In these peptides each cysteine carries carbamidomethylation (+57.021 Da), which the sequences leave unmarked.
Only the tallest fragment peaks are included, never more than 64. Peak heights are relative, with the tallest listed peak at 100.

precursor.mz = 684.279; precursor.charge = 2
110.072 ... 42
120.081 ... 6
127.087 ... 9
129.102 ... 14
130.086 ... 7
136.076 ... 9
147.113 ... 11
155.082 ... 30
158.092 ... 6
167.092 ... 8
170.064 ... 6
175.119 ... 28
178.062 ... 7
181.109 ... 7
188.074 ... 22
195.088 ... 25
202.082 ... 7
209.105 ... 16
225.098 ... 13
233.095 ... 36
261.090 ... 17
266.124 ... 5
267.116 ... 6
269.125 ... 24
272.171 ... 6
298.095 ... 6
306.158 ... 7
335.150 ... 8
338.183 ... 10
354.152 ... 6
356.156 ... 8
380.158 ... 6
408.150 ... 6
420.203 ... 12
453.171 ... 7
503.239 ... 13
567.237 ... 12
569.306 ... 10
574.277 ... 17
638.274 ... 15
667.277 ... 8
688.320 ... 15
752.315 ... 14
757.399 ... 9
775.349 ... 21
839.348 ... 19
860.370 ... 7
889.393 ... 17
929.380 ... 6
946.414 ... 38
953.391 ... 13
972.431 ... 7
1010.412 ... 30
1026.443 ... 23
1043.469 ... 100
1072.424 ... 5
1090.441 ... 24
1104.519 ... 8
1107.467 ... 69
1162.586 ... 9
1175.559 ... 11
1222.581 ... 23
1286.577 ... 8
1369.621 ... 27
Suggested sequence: MEPGNSNAM(+15.99)NMR [98%]
Mods: oxidation on M9 | Molecular formula: C51H86N18O20S3 | Share of listed intensity explained: 54% | Cleavages seen: 10 of 11 | Neutral mass: 1366.543 Da | Order taken from the database: M1-E2
Annotated peaks:
110.072 ... 42 unknown
120.081 ... 6 unknown
127.087 ... 9 unknown
129.102 ... 14 unknown
130.086 ... 7 unknown
136.076 ... 9 unknown
147.113 ... 11 unknown
155.082 ... 30 unknown
158.092 ... 6 y1-NH3
167.092 ... 8 unknown
170.064 ... 6 unknown
175.119 ... 28 y1
178.062 ... 7 unknown
181.109 ... 7 unknown
188.074 ... 22 unknown
195.088 ... 25 unknown
202.082 ... 7 unknown
209.105 ... 16 unknown
225.098 ... 13 unknown
233.095 ... 36 a2
261.090 ... 17 b2
266.124 ... 5 unknown
267.116 ... 6 unknown
269.125 ... 24 int PGN
272.171 ... 6 unknown
298.095 ... 6 unknown
306.158 ... 7 y2
335.150 ... 8 unknown
338.183 ... 10 unknown
354.152 ... 6 unknown
356.156 ... 8 int PGNS
380.158 ... 6 unknown
408.150 ... 6 unknown
420.203 ... 12 y3
453.171 ... 7 unknown
503.239 ... 13 y4-CH4SO
567.237 ... 12 y4
569.306 ... 10 unknown
574.277 ... 17 y5-CH4SO
638.274 ... 15 y5
667.277 ... 8 unknown
688.320 ... 15 y6-CH4SO
752.315 ... 14 y6
757.399 ... 9 unknown
775.349 ... 21 y7-CH4SO
839.348 ... 19 y7
860.370 ... 7 unknown
889.393 ... 17 y8-CH4SO
929.380 ... 6 unknown
946.414 ... 38 y9-CH4SO
953.391 ... 13 y8
972.431 ... 7 unknown
1010.412 ... 30 y9
1026.443 ... 23 unknown
1043.469 ... 100 y10-CH4SO
1072.424 ... 5 unknown
1090.441 ... 24 y10-NH3
1104.519 ... 8 unknown
1107.467 ... 69 y10
1162.586 ... 9 unknown
1175.559 ... 11 unknown
1222.581 ... 23 unknown
1286.577 ... 8 unknown
1369.621 ... 27 unknown

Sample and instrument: Species in the dataset: Spodoptera frugiperda and Trichoplusia ni. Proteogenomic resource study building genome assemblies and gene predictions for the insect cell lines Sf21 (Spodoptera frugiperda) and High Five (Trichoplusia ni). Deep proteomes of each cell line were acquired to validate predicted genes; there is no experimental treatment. The enzyme used for digestion was trypsin. Where isotope peaks gave a fragment's charge, it was converted to its singly charged m/z.